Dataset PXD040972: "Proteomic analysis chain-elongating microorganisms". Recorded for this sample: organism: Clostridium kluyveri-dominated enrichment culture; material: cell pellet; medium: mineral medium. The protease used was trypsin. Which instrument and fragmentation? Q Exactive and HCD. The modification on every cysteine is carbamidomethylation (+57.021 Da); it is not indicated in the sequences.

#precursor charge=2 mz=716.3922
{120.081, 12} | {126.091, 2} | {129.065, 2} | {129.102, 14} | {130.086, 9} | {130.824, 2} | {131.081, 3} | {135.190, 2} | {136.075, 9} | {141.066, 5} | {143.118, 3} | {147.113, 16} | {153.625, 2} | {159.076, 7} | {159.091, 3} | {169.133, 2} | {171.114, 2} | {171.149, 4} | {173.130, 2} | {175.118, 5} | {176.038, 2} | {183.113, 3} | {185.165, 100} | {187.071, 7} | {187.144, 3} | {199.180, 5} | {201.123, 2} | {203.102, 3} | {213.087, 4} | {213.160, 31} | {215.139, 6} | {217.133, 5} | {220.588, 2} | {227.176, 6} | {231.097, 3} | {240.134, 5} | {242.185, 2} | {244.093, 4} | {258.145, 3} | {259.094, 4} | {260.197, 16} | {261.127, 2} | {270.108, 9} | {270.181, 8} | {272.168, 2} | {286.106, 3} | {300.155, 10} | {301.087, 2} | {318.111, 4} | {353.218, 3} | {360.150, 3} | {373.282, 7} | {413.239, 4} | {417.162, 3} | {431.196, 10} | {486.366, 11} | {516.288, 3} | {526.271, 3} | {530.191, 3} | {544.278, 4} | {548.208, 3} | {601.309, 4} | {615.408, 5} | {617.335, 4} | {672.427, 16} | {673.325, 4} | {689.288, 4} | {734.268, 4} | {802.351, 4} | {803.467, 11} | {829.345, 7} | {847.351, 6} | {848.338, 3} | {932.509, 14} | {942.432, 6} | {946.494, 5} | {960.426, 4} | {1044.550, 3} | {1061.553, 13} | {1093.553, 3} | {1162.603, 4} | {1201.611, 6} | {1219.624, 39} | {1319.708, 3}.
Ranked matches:
1. IVGTEEMGELIIK (confidence 99%)
Precursor mass error: +0.5 ppm
Matched intensity: 71%
Residues whose order the peaks leave open: I1-V2
What each peak is: 185.165 is a2; 1219.624 is y11; 213.160 is b2; 672.427 is y6; 147.113 is y1; 260.197 is y2; 932.509 is y8; 129.102 is y1-H2O; 1061.553 is y9; 803.467 is y7; 486.366 is y4; 300.155 is int. GEL; 431.196 is int. MGEL; 130.086 is y1-NH3; 270.181 is b3; 373.282 is y3; 159.076 is int. GT; 187.071 is int. GE; 227.176 is int. LI; 1201.611 is y11-H2O; 199.180 is int. LI-CO; 141.066 is int. GT-H2O; 240.134 is int. VGT-H2O; 615.408 is y5; 318.111 is int. EMG; 413.239 is int. GELI; 213.087 is int. TE-H2O; 259.094 is int. EE; 1162.603 is y10; 601.309 is y11-H2O++; 131.081 is int. GT-CO; 231.097 is int. TE; 353.218 is b4-H2O; 203.102 is int. TE-CO; 417.162 is int. GTEE; 258.145 is int. VGT; 242.185 is a3